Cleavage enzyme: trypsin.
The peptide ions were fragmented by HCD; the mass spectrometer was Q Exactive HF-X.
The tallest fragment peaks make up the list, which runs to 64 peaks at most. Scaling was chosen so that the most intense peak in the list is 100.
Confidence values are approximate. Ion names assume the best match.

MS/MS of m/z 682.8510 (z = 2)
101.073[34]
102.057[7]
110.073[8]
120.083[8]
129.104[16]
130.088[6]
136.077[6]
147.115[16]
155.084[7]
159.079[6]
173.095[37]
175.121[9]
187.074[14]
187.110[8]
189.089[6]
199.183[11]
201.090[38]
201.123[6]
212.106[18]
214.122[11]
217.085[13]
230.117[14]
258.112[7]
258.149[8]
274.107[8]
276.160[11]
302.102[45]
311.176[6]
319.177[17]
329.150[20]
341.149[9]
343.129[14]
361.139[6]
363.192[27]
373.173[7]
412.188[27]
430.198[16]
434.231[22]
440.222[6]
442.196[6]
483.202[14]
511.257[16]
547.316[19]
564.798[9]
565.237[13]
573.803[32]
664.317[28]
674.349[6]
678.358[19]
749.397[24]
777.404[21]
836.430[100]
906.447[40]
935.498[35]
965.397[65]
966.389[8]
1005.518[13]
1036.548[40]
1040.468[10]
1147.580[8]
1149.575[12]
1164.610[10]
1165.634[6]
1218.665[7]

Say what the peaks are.
147.115 = y(1) +K; 276.160 = y(2) +E; 363.192 = y(3) +S; 434.231 = y(4) +A; 547.316 = y(5) +L; 678.358 = y(6) +M; 749.397 = y(7) +A; 836.430 = y(8) +S; 935.498 = y(9) +V; 1036.548 = y(10) +T; 1164.610 = y(11) +Q; 201.090 = b(2) +AE; 329.150 = b(3) +Q; 430.198 = b(4) +T; 129.104 = y(1)-H2O; 130.088 = y(1)-NH3; 258.149 = y(2)-H2O; 1147.580 = y(11)-NH3; 573.803 = y(11)-H2O^2+; 412.188 = b(4)-H2O; 511.257 = b(5)-H2O; 173.095 = a(2); 159.079 = internal-SA; 187.110 = internal-VS; 189.089 = internal-SE-CO; 212.106 = internal-QT-H2O; 217.085 = internal-SE; 230.117 = internal-QT; 258.112 = internal-EQ; 101.073 = imm. Q; 102.057 = imm. E

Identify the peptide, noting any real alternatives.
AEQTVSAMLASEK, 0.99

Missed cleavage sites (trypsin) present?
Count: 0.

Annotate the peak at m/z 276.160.
m/z 276.160 is assigned as y(2), that is, the last 2 residues (EK), charge 1+.

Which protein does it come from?
GntR family transcriptional regulator (MX635_08015, A0AAW8R972, Carnobacterium divergens), residues 177 to 189 (other genes whose proteins hold it: 1).

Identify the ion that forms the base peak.
The ion y(8) gives the peak at m/z 836.430; it corresponds to the last 8 residues (SAMLASEK), charge 1+.